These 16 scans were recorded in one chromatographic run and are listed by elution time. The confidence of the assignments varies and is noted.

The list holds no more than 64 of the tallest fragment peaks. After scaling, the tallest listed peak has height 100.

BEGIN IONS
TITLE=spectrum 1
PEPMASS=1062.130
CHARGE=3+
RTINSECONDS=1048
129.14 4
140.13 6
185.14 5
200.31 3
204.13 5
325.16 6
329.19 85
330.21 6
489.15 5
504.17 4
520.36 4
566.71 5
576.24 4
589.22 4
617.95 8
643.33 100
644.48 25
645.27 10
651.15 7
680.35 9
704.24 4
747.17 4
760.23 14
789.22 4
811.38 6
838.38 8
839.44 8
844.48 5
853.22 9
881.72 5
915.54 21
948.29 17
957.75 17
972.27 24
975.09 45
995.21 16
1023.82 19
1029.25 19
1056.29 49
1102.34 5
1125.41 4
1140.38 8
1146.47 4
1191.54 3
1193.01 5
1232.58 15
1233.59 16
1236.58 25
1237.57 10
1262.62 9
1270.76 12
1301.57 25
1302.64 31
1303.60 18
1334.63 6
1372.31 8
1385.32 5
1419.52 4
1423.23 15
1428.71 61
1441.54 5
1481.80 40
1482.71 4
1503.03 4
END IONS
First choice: LSLQHTQQNADGQEDGESERNSDGSGDPGR (strong, 90%)
Modified residues: none
Chemical formula: C123H194N44O56
Marked peaks: y3 329.19, b6 680.35, y8 760.23, b16-H2O++ or b16-NH3++ 853.22, y27+++ 957.75, y19++ 975.09, y20-H2O++ or y20-NH3++ 1023.82, prec-H2O+++ 1056.29, b11 1236.58, b11 isotope 1237.57, b23++ 1270.76, y26++ 1372.31, b27++ 1428.71

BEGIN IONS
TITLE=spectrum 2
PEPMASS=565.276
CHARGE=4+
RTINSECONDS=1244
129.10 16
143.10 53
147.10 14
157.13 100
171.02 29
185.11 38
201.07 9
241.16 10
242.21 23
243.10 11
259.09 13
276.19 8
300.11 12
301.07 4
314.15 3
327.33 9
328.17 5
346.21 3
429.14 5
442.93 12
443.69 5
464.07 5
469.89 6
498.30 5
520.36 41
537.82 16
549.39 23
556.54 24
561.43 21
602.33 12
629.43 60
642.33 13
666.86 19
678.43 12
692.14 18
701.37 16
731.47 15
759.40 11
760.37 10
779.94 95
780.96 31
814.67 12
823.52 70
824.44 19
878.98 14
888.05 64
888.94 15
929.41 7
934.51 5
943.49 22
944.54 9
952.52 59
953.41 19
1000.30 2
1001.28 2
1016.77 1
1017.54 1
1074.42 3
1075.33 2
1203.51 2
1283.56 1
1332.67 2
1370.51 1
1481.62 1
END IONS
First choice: ALGLEESPEEEGKAREQEEK (very strong, 99%)
Modified residues: none
Chemical formula: C93H152N26O39
Marked peaks: y1-H2O 129.10, y1 147.10, a2 157.13, b2 185.11, b3 242.21, y2-NH3 259.09, y2 276.19, a4 327.33, y13+++ 520.36, y9++ 537.82, y14+++ 549.39, y10++ 602.33, y11++ 666.86, y18+++ 692.14, y12++ 731.47, y13++ 779.94, y14-H2O++ 814.67, y14++ 823.52, y15-H2O++ 878.98, y15++ 888.05, y16-H2O++ 943.49, y16++ 952.52, y9 1074.42, y9 isotope 1075.33, y10 1203.51, y11 1332.67

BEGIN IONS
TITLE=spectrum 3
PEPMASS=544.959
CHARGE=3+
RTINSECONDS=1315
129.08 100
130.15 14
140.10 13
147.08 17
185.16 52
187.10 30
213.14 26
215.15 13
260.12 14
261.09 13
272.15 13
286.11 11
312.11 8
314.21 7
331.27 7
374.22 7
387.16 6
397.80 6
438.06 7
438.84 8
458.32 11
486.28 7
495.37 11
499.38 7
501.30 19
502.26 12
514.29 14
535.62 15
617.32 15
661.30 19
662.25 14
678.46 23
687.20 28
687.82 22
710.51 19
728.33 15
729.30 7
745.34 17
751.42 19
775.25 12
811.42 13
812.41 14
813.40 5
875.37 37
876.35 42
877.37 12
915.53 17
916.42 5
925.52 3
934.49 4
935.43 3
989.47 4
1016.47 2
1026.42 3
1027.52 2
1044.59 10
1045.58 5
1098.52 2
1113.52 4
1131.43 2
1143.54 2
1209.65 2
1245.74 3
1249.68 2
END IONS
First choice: MKETVEGLQDKLNK (very strong, 99%)
Modified residues: none
Chemical formula: C69H121N19O24S
Marked peaks: y1-H2O 129.08, y1 147.08, b2 260.12, y2 261.09, y3 374.22, y8++ or b12+++ 458.32, y13+++ 501.30, y4 502.26, y5 617.32, y12++ 687.82, y6-NH3 728.33, y6-NH3 isotope 729.30, y6 745.34, y13++ 751.42, b7 775.25, y8 915.53, y8 isotope 916.42, b9 1016.47, y9 1044.59, y9 isotope 1045.58, b10-H2O 1113.52, b10 1131.43, y10 1143.54

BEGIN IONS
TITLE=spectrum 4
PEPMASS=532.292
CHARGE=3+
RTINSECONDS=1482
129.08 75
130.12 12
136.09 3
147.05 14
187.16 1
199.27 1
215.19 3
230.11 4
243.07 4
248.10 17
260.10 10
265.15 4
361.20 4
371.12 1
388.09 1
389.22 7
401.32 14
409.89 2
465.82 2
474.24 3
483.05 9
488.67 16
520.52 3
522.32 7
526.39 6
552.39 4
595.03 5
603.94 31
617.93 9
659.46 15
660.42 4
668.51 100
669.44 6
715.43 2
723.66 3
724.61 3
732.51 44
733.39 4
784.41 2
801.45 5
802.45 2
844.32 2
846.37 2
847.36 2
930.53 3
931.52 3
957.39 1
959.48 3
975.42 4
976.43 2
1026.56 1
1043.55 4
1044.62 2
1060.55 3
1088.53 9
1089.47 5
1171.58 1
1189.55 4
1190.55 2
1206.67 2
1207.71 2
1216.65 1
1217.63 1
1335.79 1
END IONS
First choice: MKEYLEGRNLITK (very strong, 99%)
Modified residues: none
Chemical formula: C70H119N19O21S
Marked peaks: y1-H2O 129.08, Imm-Y 136.09, y1 147.05, y2-H2O 230.11, b2-NH3 243.07, y2 248.10, b2 260.10, b3 389.22, y7++ 401.32, y4 474.24, y12+++ 488.67, y9++ 522.32, prec-H2O+++ 526.39, y10++ 603.94, b10++ 617.93, y11-H2O++ 659.46, y11++ 668.51, y12++ 732.51, y7 801.45, y7 isotope 802.45, y8 930.53, y9 1043.55, y9 isotope 1044.62, y10 1206.67, y10 isotope 1207.71

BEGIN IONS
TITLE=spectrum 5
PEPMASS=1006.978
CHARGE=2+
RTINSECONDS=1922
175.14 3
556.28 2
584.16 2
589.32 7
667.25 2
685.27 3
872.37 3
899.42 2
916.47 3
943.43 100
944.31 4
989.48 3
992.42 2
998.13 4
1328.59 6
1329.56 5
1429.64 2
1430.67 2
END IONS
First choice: EGPHYTPPISNYQAPEGR (weak, 60%)
Marked peaks: y1 175.14, a5 556.28, b5 584.16, b6-H2O 667.25, b6 685.27, y8-H2O 916.47, b9 992.42, prec-H2O++ 998.13, y13 1429.64, y13 isotope 1430.67

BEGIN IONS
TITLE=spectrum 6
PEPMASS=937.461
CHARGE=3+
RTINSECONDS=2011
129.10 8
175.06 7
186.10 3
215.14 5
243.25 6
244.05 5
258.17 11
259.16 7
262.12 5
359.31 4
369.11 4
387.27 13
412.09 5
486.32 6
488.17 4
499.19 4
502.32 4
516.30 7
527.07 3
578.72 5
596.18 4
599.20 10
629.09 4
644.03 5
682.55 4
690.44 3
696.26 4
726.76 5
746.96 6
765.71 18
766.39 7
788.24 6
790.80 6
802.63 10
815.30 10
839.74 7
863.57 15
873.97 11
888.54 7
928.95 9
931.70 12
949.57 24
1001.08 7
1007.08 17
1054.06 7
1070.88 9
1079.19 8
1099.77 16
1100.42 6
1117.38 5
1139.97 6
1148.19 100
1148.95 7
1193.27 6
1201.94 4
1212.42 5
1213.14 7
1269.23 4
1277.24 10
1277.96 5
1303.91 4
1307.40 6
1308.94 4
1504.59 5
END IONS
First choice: SGLEEPGKDGDGQTLANGLGPVGESNRR (strong, 90%)
Modified residues: none
Chemical formula: C114H188N38O45
Marked peaks: y1 175.06, b3 258.17, b4-H2O 369.11, b4 387.27, b5 516.30, y23+++ 765.71, y17++ 863.57, prec-H2O+++ 931.70, y20++ 1007.08, y21++ 1070.88, y22++ 1099.77, y23++ 1148.19, y25++ 1277.24

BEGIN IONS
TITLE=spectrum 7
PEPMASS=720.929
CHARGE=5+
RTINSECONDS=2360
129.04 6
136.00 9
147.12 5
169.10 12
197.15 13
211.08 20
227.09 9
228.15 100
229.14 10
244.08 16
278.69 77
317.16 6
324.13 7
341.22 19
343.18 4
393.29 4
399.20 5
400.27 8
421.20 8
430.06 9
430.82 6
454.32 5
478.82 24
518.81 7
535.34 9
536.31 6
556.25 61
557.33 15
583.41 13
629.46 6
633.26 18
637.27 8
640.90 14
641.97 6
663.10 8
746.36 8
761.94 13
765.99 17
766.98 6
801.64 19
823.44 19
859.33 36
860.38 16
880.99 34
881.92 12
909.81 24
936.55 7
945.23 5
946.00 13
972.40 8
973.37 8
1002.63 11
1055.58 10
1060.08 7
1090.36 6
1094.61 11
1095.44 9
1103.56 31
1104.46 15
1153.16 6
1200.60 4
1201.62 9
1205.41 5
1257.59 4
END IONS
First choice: VQIPVSHPDPEPVSDNEDDSYDEEVHDPRAGR (very strong, 99%)
Modified residues: none
Chemical formula: C151H226N44O59
Marked peaks: Imm-Y 136.00, b2-NH3 211.08, b2 228.15, y5++ 278.69, b3-NH3 324.13, b3 341.22, b4-NH3 421.20, b8++ 430.06, y8++ 454.32, y9++ 518.81, y5 556.25, y5 isotope 557.33, y10++ 583.41, y11++ 640.90, y13++ 765.99, y21+++ 801.64, y14++ 823.44, y15++ 880.99, y16-H2O++ 936.55, y17++ 1002.63, y18++ 1060.08, y19++ 1103.56, y20++ 1153.16, y21++ 1201.62

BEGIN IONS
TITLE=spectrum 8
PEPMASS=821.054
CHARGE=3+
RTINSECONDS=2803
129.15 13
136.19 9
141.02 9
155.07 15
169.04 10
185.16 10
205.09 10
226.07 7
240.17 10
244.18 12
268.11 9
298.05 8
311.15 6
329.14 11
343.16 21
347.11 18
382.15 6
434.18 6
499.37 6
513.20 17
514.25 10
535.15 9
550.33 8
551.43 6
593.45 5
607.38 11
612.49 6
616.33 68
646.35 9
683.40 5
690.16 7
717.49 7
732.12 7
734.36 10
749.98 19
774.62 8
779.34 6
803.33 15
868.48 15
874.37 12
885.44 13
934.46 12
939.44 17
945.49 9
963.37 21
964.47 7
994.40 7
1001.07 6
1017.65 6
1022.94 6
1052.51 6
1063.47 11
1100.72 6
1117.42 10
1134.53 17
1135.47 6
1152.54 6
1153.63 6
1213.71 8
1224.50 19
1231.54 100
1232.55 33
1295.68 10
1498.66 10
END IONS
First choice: IADYEAASAAPGIPAEQTRDSPSGS (strong, 90%)
Modified residues: none
Chemical formula: C103H161N29O41
Marked peaks: Imm-Y 136.19, b2 185.16, y4-H2O 329.14, y4 347.11, y5 434.18, b12-H2O++ 550.33, b7 734.36, y15++ 749.98, b8-H2O 803.33, b9-H2O 874.37, y9 934.46, b10-H2O 945.49, b10 963.37, b10 isotope 964.47, y10 1063.47, b12 or y11-NH3 1117.42, y11 1134.53, y11 isotope 1135.47, y12 1231.54, y12 isotope 1232.55, y15 1498.66

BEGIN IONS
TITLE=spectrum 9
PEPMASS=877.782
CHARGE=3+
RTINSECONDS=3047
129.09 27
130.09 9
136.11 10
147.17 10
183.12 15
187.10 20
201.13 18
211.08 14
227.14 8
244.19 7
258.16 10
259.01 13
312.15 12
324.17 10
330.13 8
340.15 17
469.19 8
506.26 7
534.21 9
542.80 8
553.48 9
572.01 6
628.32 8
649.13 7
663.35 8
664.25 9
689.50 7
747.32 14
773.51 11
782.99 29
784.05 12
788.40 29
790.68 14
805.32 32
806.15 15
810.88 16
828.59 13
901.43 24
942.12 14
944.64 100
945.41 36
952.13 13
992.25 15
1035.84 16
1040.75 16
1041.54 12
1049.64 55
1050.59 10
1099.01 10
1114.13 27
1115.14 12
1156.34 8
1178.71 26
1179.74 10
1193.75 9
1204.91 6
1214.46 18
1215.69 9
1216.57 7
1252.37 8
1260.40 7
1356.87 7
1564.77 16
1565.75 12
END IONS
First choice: VSRGTSTVLPSASLHAPPEPIEEAEG (very strong, 99%)
Modified residues: none
Chemical formula: C113H183N31O41
Marked peaks: b2 187.10, y3-H2O 258.16, y5 534.21, b7 689.50, b15++ 747.32, b16++ 782.99, b8 788.40, b9 901.43, b19++ 944.64, b21-H2O++ 1040.75, b21++ 1049.64, b22++ 1114.13, b23++ 1178.71, b24-H2O++ 1204.91, b14 1356.87, b16 1564.77, b16 isotope 1565.75

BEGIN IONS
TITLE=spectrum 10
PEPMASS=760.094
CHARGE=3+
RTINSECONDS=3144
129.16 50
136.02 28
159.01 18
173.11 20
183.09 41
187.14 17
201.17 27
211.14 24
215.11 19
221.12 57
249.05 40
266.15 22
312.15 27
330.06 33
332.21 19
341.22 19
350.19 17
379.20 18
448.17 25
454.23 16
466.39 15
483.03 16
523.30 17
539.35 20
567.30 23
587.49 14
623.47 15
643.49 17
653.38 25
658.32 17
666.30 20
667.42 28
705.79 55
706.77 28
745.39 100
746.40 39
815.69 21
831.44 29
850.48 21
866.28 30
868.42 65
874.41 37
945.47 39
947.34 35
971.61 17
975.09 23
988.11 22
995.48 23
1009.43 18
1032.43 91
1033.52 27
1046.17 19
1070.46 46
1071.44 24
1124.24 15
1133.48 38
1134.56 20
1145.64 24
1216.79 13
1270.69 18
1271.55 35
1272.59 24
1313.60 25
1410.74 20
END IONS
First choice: NSQPVKTLPPAISAEPSITLSK (very strong, 99%)
Modified residues: none
Chemical formula: C101H172N26O33
Marked peaks: b3-H2O 312.15, b3 330.06, y4 448.17, b11++ 567.30, b13-H2O++ 658.32, b13++ 667.42, y14++ 705.79, y7 745.39, y7 isotope 746.40, b17-H2O++ or b8-H2O 850.48, b8 868.42, y8 874.41, y9 945.47, y19++ 975.09, y10 1032.43, y10 isotope 1033.52, b11 1133.48, b11 isotope 1134.56, y11 1145.64, y13 1313.60, y14 1410.74

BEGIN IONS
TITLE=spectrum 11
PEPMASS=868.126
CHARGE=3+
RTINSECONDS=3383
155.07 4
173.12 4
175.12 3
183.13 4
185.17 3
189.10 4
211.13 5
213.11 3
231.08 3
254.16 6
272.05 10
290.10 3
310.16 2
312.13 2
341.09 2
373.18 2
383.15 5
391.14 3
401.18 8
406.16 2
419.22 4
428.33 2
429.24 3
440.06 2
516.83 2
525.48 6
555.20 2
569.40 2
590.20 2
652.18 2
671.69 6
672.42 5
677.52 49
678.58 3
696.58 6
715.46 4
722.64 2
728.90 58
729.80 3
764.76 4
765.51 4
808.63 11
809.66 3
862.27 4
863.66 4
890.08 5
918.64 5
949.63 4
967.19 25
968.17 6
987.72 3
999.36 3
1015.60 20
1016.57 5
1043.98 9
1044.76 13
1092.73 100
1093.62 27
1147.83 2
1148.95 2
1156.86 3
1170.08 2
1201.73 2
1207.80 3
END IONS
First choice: STTEPGPPGYSVSPPVPGRSPGLPIR (very strong, 99%)
Modified residues: none
Chemical formula: C116H184N32O36
Marked peaks: y1 175.12, b2 189.10, b3-H2O 272.05, b3 290.10, b4-H2O 401.18, b4 419.22, y20+++ 677.52, y14++ 715.46, y22+++ 728.90, y16++ 808.63, y17++ 890.08, y18++ 918.64, y19++ or b20-H2O++ 967.19, y20++ or b21-H2O++ 1015.60, y21++ or b22-H2O++ 1043.98, y22++ 1092.73, y24++ 1207.80

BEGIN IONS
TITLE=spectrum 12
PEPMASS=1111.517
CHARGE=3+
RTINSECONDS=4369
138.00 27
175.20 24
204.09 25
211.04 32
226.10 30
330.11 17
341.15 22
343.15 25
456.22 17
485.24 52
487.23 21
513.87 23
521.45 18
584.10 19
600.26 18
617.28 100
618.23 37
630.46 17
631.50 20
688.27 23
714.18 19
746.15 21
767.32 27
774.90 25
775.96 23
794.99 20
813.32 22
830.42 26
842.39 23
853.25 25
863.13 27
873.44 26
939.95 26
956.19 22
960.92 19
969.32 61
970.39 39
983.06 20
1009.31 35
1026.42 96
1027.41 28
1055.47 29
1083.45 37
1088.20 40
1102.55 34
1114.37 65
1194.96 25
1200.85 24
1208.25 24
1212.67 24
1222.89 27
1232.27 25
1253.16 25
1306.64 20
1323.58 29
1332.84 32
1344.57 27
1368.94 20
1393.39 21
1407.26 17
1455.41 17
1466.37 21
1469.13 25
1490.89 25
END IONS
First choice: NQDEINKNVMSAFGLTDDQVSGPPSAPTEDR (very strong, 99%)
Modified residues: none
Chemical formula: C138H218N40O54S
Marked peaks: y1 175.20, b2-NH3 226.10, a3 330.11, b3-NH3 341.15, y9++ 485.24, b4 487.23, y10++ 513.87, b5 600.26, y5 617.28, y5 isotope 618.23, y6 688.27, b6 714.18, b14++ 774.90, b7 842.39, y9 969.32, y9 isotope 970.39, y10 1026.42, y10 isotope 1027.41, b9 1055.47, y12 1212.67, y13-NH3 or b25++ 1323.58, b12 1344.57, b27++ 1407.26

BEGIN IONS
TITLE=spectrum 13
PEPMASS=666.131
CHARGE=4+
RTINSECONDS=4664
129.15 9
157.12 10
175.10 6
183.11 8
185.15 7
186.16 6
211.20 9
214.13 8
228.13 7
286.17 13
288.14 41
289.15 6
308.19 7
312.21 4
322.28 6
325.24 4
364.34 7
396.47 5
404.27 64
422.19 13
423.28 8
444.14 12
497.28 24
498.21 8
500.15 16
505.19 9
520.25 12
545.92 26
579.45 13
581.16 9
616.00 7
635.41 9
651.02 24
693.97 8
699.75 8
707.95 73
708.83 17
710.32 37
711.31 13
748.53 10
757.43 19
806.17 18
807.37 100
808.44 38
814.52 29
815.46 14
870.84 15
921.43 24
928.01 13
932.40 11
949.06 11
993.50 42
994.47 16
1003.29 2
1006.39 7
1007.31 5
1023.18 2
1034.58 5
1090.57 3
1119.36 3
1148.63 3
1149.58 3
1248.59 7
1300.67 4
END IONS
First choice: IAHTRPGFLPPLNVNLNPPIPDIR (very strong, 99%)
Modified residues: none
Chemical formula: C123H197N35O31
Marked peaks: a2 or y1-H2O 157.12, y1 175.10, b2 185.15, y2 288.14, b3 322.28, y7++ 404.27, b9++ 497.28, y4 500.15, b14+++ 505.19, b10++ 545.92, b16+++ 581.16, b12++ 651.02, b13++ 707.95, y6 710.32, y6 isotope 711.31, b14-H2O++ 748.53, b14++ 757.43, y7 807.37, y7 isotope 808.44, b15++ 814.52, b16++ 870.84, y8 921.43, b17++ 928.01, b9 or y18++ 993.50, y9 1034.58, b10 1090.57, y10 1148.63, b12 1300.67

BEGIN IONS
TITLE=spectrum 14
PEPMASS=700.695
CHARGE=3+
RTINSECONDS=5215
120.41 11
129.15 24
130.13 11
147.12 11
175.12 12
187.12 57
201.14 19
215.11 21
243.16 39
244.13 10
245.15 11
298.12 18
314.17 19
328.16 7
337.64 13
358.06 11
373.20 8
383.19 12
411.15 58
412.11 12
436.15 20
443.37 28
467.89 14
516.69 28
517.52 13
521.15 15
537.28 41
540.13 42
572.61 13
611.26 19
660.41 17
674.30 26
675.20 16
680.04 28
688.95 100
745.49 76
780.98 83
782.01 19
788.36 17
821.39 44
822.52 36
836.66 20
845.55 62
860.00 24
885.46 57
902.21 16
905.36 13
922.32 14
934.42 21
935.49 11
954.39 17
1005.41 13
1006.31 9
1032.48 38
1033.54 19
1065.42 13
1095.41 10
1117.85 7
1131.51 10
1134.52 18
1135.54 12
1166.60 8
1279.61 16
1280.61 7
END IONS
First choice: (-17.03)-QWLEALGGKEALFHTFNR (very strong, 99%)
Modified residues: cyclisation to pyroglutamate on the N-terminus
Chemical formula: C98H142N26O26
Marked peaks: y1 175.12, b2 298.12, y5++ 337.64, a3 383.19, b3 411.15, b3 isotope 412.11, y3 436.15, y7++ 467.89, y14+++ 521.15, y4 537.28, b4 540.13, b5 611.26, y11++ 660.41, y5 674.30, y12++ 688.95, y13++ 745.49, y14++ 780.98, y6 821.39, y15++ 845.55, y16++ 902.21, y7 934.42, y7 isotope 935.49, b17-H2O++ 954.39, y8 1005.41, y8 isotope 1006.31, b10 1095.41, y9 1134.52, y9 isotope 1135.54, b11 1166.60, b12 1279.61, b12 isotope 1280.61

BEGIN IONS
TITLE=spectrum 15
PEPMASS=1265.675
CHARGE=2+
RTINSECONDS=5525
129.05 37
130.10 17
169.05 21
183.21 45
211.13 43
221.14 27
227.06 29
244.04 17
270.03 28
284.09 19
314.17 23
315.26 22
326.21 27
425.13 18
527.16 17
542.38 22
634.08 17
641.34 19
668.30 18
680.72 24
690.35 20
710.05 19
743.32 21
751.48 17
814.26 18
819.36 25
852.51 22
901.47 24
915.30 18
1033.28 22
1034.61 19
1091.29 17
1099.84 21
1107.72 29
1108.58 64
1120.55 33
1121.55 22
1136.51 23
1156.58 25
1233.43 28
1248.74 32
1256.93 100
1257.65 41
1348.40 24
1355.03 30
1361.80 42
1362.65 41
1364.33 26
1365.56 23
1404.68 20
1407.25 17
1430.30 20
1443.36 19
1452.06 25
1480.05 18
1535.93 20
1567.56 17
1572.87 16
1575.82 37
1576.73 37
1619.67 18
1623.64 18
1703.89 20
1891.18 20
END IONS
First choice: EVSPEVWKDVQLSTIELSITTR (very strong, 99%)
Modified residues: none
Chemical formula: C112H184N28O38
Marked peaks: b2-H2O 211.13, b5 542.38, b6 641.34, y6 690.35, y7 819.36, y15++ 852.51, y19++ 1108.58, y10 1120.55, y10 isotope 1121.55, prec-H2O++ 1256.93, prec-NH3++ 1257.65, y12 1361.80, y12 isotope 1362.65, y14 1575.82, y14 isotope 1576.73, y15 1703.89

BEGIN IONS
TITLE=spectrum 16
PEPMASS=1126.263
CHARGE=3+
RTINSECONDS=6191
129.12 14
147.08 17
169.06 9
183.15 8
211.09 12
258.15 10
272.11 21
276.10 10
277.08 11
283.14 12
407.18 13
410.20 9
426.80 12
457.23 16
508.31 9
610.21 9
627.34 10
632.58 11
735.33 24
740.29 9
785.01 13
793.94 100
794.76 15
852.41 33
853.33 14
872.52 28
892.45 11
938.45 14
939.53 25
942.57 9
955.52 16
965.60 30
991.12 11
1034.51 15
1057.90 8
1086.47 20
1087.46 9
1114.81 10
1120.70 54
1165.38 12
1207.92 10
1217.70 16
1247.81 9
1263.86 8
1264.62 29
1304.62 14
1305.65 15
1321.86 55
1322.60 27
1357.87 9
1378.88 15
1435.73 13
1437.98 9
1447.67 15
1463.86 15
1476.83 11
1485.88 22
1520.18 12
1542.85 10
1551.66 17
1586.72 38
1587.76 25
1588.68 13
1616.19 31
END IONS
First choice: QANISLLQSPLVGATTPVPGQSMFSPANIGQPR (very strong, 99%)
Modified residues: none
Chemical formula: C148H242N42O46S
Marked peaks: y2 272.11, b4-NH3 410.20, y8++ 426.80, y4 457.23, b6-NH3 610.21, b6 627.34, b7 740.29, y15++ 793.94, y8 852.41, y8 isotope 853.33, b9-NH3 938.45, y9 939.53, y18++ 942.57, b9 955.52, b10-H2O 1034.51, y10 1086.47, y10 isotope 1087.46, y11 1217.70, b12 1264.62, y12 1304.62, b13 1321.86, b15-NH3 1476.83, y15 1586.72, y15 isotope 1587.76

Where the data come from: The sample analysed here came from Mus musculus. Sample details: strain: Swiss; material: brain synaptic membrane fraction; time: postnatal day 15; extract: co-immunoprecipitation, on-bead tryptic digest. Proteins were subjected to digestion with trypsin. Mass spectrometer: Orbitrap Fusion. Fragmentation method: HCD. MS2 resolution: low (0.5 m/z tolerance).